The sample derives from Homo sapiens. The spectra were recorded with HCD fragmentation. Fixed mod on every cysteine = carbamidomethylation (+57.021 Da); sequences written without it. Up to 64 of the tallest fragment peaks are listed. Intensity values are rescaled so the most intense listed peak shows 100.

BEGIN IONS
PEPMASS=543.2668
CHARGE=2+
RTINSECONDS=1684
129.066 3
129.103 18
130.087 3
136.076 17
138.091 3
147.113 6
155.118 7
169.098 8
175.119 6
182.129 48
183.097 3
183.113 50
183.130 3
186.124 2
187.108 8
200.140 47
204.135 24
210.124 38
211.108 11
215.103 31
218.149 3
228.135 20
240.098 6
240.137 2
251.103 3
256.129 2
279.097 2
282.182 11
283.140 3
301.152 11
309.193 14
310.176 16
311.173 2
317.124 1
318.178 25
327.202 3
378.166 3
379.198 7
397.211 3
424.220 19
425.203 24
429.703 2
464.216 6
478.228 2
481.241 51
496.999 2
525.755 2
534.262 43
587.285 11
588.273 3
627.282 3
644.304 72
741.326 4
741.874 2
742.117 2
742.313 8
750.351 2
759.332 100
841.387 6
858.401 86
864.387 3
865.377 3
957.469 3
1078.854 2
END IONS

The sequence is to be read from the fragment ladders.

The precursor has m/z 543.2668 and charge 2+, which gives a neutral mass of 1084.519 Da.

Take water plus a proton (19.018) as the start and read the y series from the C-terminus:
y1 147.113: +128.095 = K
y2 204.135: +57.022 = G
y3 318.178: +114.043 = N
y4 481.241: +163.063 = Y
y5 644.304: +163.063 = Y
y6 759.332: +115.028 = D
y7 858.401: +99.069 = V
y8 957.469: +99.068 = V
Last y ion to whole peptide (MH+): 128.06 = Q

b ladder, read from the N-terminal end, beginning with a proton (1.007):
b2 228.135: +227.128 = perhaps A + R, or L/I + N, or Q + V (order unknown)
b3 327.202: +99.067 = V

For the matched peptide, QVVDYYNGK, the calculated mass is 1084.519 Da.

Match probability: 99%
What each peak is:
- y(1)-H2O, 129.103
- y(1)-NH3, 130.087
- imm(Y), 136.076
- y(1), 147.113
- y(2)-H2O, 186.124
- y(2)-NH3, 187.108
- a(2), 200.140
- y(2), 204.135
- b(2)-H2O, 210.124
- b(2)-NH3, 211.108
- internal-VD, 215.103
- b(2), 228.135
- internal-DY-CO, 251.103
- internal-DY, 279.097
- y(3)-NH3, 301.152
- b(3)-H2O, 309.193
- b(3)-NH3, 310.176
- y(3), 318.178
- b(3), 327.202
- internal-VDY, 378.166
- b(4)-H2O, 424.220
- b(4)-NH3, 425.203
- y(7)^2, 429.703
- y(4)-NH3, 464.216
- y(4), 481.241
- precursor-H2O^2, 534.262
- b(5)-H2O, 587.285
- b(5)-NH3, 588.273
- y(5)-NH3, 627.282
- y(5), 644.304
- y(6)-H2O, 741.326
- b(6)-H2O, 750.351
- y(6), 759.332
- y(7), 858.401
- b(7)-H2O, 864.387
- b(7)-NH3, 865.377
- y(8), 957.469